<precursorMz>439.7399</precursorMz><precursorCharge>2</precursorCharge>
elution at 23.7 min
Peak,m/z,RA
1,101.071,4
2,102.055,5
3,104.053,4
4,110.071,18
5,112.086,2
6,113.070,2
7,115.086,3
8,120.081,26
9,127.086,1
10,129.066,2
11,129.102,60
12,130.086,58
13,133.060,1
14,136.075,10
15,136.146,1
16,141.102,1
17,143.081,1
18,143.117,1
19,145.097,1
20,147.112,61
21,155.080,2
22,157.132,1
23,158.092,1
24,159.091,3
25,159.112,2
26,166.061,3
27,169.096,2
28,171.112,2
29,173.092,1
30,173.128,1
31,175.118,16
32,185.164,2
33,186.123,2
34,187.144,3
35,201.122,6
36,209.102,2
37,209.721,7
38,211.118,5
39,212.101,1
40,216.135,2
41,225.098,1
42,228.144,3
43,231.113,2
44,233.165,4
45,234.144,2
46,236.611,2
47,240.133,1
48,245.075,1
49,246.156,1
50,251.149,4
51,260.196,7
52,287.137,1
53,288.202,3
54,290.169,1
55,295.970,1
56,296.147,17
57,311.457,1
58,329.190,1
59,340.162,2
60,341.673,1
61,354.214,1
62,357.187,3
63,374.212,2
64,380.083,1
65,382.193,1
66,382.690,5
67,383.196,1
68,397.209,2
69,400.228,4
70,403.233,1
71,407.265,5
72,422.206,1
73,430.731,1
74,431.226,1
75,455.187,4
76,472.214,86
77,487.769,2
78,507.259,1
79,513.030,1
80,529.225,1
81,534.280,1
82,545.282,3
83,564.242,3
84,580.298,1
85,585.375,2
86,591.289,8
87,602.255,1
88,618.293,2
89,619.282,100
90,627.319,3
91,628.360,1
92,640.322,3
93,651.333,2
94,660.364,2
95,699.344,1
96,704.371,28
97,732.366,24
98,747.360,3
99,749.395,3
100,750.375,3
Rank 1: AREDFIK
Conf.: 95%
Mass error: -0.6 ppm | Explained intensity: 71% | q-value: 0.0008 | Protein: Dehydrogenase/reductase SDR family member 4 (Dhrs4, Q99LB2) | Neutral mass: 877.465 Da
Peak identities: E immonium 102.055; R-NH3 immonium 112.086; F immonium 120.081; y1-H2O+ 129.102; y1-NH3+ 130.086; y1+ 147.112; b2-NH3+ 211.118; b2+ 228.144; b4++ 236.611; int(ED) 245.075; y2+ 260.196; a3+ 329.190; b3-NH3+ 340.162; b3+ 357.187; y3+ 407.265; prec-H2O++ 430.731; prec-NH3++ 431.226; b4-NH3+ 455.187; b4+ 472.214; a5+ 591.289; b5-NH3+ 602.255; b5+ 619.282; y5+ 651.333; a6+ 704.371; b6+ 732.366

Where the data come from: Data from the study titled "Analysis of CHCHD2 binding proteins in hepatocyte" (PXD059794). Sample from Mus musculus. Experimental condition: material: primary hepatocytes; genotype: overexpression of human CHCHD2 (adenovirus); extract: co-immunoprecipitation eluate. The proteins had been digested by trypsin. Source instrument: Q Exactive HF.